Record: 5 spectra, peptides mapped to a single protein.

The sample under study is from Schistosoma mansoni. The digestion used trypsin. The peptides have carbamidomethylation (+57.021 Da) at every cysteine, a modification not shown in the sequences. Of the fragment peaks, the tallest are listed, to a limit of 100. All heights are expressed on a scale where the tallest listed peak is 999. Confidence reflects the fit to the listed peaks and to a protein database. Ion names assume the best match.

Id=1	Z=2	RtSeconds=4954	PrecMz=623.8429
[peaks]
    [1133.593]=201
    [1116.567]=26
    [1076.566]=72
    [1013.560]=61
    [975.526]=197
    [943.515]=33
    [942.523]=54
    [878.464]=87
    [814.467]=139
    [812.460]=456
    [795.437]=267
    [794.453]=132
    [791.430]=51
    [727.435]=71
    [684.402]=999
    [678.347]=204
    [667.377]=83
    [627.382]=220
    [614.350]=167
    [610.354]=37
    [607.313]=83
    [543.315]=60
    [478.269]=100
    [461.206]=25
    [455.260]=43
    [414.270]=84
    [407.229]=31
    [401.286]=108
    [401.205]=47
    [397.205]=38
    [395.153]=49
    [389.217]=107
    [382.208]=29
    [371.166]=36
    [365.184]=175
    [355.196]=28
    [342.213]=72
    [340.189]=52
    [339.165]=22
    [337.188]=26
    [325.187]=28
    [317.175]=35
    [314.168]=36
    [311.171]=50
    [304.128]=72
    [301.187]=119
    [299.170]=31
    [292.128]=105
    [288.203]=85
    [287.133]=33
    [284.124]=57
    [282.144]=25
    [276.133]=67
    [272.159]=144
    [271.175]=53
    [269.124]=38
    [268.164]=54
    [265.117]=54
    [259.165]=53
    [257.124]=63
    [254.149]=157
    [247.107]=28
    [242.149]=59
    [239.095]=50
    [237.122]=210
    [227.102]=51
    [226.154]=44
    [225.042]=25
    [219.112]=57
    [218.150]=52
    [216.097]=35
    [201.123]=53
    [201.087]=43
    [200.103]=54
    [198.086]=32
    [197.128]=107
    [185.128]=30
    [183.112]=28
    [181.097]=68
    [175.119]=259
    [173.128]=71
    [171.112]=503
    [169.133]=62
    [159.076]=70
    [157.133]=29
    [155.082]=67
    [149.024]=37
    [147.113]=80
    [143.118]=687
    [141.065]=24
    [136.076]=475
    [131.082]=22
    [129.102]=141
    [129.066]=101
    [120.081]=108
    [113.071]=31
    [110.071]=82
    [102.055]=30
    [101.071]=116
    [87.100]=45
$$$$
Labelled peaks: 101.07 -> imm. Q, 102.06 -> imm. E, 131.08 -> int(GT-CO), 136.08 -> imm. Y, 141.07 -> int(GT-H2O), 143.12 -> a2, 155.08 -> int(GP), 159.08 -> int(GT), 171.11 -> b2, 175.12 -> y1, 227.10 -> int(PE), 237.12 -> int(TY-CO), 247.11 -> int(TY-H2O), 254.15 -> b3-H2O, 265.12 -> int(TY), 271.18 -> y2-NH3, 272.16 -> b3, 284.12 -> int(GPE), 288.20 -> y2, 292.13 -> int(YQ), 397.21 -> int(GPEL), 401.29 -> y3, 610.35 -> y5-NH3, 627.38 -> y5, 667.38 -> y6-NH3, 684.40 -> y6, 794.45 -> y7-H2O, 795.44 -> y7-NH3, 812.46 -> y7, 975.53 -> y8, 1076.57 -> y9, 1116.57 -> y10-NH3, 1133.59 -> y10
Sequence: IGTYQGPELIR
Match confidence: 99%

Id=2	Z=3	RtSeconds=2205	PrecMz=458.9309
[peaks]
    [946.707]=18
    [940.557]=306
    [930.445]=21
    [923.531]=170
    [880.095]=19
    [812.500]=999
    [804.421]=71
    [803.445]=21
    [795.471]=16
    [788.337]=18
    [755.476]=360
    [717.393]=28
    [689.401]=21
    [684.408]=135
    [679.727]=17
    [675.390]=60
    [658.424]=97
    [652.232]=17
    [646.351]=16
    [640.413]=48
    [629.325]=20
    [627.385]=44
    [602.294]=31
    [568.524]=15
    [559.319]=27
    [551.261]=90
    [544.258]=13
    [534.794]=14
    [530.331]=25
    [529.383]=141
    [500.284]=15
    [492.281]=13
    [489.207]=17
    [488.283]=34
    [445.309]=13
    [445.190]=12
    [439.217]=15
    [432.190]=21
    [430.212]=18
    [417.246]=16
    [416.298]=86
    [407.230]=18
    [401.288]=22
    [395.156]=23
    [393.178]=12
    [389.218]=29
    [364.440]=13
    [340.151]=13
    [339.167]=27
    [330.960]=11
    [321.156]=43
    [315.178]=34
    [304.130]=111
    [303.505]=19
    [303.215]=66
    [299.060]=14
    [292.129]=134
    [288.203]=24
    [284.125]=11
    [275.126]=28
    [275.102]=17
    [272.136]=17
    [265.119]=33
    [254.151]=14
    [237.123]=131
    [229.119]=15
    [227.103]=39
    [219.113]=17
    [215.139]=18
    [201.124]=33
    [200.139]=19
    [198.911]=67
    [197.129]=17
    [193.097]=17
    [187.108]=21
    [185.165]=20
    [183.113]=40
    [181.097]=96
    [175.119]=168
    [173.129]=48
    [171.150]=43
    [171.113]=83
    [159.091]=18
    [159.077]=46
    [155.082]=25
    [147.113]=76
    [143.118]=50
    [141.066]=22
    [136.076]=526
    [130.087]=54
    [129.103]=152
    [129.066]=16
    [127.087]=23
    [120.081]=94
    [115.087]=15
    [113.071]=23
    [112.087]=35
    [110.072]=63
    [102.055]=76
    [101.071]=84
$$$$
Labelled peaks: 101.07 -> imm. Q, 102.06 -> imm. E, 112.09 -> imm. R-NH3, 127.09 -> int(GP-CO), 129.10 -> y1-H2O, 130.09 -> y1-NH3, 136.08 -> imm. Y, 141.07 -> int(GT-H2O), 143.12 -> a2, 147.11 -> y1, 155.08 -> int(GP), 159.08 -> int(GT), 171.11 -> b2, 200.14 -> y3-NH3^2, 227.10 -> int(PE), 237.12 -> int(TY-CO), 254.15 -> b3-H2O, 265.12 -> int(TY), 284.13 -> int(GPE), 292.13 -> int(YQ), 303.22 -> y2, 393.18 -> int(TYQ), 416.30 -> y3, 529.38 -> y4, 602.29 -> b6-H2O, 640.41 -> y5-H2O, 658.42 -> y5, 755.48 -> y6, 795.47 -> y7-NH3, 812.50 -> y7, 923.53 -> y8-NH3, 940.56 -> y8
Sequence: IGTYQGPELIRK
Match confidence: 99%

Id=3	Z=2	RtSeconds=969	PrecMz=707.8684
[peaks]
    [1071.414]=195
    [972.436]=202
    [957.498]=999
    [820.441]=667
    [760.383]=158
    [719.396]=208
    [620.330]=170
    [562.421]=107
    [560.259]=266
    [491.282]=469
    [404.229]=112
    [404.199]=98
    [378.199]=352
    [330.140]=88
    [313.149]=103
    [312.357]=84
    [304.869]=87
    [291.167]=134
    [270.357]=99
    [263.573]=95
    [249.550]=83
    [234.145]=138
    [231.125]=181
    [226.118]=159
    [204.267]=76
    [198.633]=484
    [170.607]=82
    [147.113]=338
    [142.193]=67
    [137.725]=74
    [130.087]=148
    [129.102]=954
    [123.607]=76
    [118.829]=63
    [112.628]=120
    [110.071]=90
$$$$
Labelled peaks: 110.07 -> imm. H, 129.10 -> y1-H2O, 130.09 -> y1-NH3, 147.11 -> y1, 234.15 -> y2, 291.17 -> y3, 330.14 -> b3, 378.20 -> y4, 491.28 -> y5, 620.33 -> y6, 719.40 -> y7, 820.44 -> y8, 957.50 -> y9
Sequence: QSNKHTVELSGSK
Match confidence: 99%

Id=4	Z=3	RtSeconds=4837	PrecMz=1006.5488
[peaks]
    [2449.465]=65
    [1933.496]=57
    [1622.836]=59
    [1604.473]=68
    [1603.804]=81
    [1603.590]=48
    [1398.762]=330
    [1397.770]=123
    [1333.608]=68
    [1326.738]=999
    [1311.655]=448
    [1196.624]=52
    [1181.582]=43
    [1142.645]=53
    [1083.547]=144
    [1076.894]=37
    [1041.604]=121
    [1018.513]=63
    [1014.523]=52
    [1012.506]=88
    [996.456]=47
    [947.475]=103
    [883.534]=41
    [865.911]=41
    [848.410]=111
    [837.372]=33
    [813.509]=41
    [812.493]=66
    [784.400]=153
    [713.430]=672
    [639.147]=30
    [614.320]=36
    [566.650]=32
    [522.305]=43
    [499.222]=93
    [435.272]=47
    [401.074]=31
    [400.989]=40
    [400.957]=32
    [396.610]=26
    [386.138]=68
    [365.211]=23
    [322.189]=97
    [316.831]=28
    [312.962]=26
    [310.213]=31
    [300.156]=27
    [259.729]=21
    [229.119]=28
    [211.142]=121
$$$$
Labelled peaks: 211.14 -> int(PL), 229.12 -> int(DI), 300.16 -> int(IDA), 310.21 -> int(PLV), 322.19 -> b3, 435.27 -> b4, 522.31 -> b5, 713.43 -> y7, 784.40 -> b7, 812.49 -> y8, 883.53 -> y9, 1012.51 -> b9, 1041.60 -> y11, 1083.55 -> b10, 1142.65 -> y12, 1196.62 -> b11, 1311.66 -> b12, 1326.74 -> y14, 1397.77 -> y15
Sequence: AIHLSFDIDALDPLVAPSTGTAVPGGLTLR
Match confidence: 99%

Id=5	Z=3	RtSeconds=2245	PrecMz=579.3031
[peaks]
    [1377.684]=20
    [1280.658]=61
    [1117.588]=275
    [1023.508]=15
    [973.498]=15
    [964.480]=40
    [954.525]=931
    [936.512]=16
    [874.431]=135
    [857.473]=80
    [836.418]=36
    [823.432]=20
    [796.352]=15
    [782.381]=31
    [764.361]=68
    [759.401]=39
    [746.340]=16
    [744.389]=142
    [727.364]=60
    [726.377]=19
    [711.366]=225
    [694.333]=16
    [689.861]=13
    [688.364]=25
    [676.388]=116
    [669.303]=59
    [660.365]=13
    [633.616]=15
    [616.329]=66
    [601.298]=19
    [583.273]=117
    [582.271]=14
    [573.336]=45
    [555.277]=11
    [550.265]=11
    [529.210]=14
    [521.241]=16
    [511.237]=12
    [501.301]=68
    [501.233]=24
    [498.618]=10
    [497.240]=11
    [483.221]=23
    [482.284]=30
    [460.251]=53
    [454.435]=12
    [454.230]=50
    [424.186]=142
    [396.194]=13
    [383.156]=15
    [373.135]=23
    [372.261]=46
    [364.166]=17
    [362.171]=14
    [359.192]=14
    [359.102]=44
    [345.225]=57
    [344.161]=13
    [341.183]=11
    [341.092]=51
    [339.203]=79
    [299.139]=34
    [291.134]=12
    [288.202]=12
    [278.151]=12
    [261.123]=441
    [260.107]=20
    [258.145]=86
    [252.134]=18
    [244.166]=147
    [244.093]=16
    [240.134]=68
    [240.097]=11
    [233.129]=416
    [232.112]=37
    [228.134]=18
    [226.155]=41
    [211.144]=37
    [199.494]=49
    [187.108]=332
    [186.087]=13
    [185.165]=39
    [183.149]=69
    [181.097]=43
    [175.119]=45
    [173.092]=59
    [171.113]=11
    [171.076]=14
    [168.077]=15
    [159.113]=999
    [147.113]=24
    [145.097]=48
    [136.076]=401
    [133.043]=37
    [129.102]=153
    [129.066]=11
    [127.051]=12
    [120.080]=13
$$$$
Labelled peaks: 129.10 -> y1-H2O, 136.08 -> imm. Y, 145.10 -> int(AT-CO), 147.11 -> y1, 159.11 -> a2, 171.11 -> int(VA), 173.09 -> int(AT), 183.15 -> int(PI-CO), 187.11 -> b2, 211.14 -> int(PI), 226.16 -> y2-H2O, 233.13 -> int(PY-CO), 240.13 -> b3-H2O, 244.09 -> int(QD), 244.17 -> y2, 258.15 -> b3, 261.12 -> int(PY), 339.20 -> int(PIQ), 341.18 -> b4-H2O, 344.16 -> int(TPY-H2O), 359.19 -> b4, 362.17 -> int(TPY), 372.26 -> y3, 373.14 -> int(QDE), 424.19 -> int(PYY), 454.23 -> int(PIQD), 501.23 -> int(QDEK), 501.30 -> y4, 521.24 -> int(PYYP), 583.27 -> int(PIQDE), 601.30 -> b6-H2O, 616.33 -> y5, 711.37 -> int(PIQDEK), 726.38 -> y6-H2O, 727.36 -> y6-NH3, 744.39 -> y6, 764.36 -> b7-H2O, 782.38 -> b7, 857.47 -> y7, 936.51 -> y8-H2O, 954.53 -> y8, 1117.59 -> y9, 1280.66 -> y10
Sequence: SVATPYYPIQDEKPK
Match confidence: 99%
Likely interfering peptide: ESCLSAFCGK [z=2] - 364.17 -> y3, 511.24 -> y4, 582.27 -> y5, 669.30 -> y6

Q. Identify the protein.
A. Arginase (Q6WVP6).

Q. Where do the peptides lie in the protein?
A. SVATPYYPIQDEKPK (4-18), IGTYQGPELIR (38-48), IGTYQGPELIRK (38-49), QSNKHTVELSGSK (108-120), AIHLSFDIDALDPLVAPSTGTAVPGGLTLR (256-285).

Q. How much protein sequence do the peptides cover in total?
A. Together they cover 70 out of 364 residues (19%).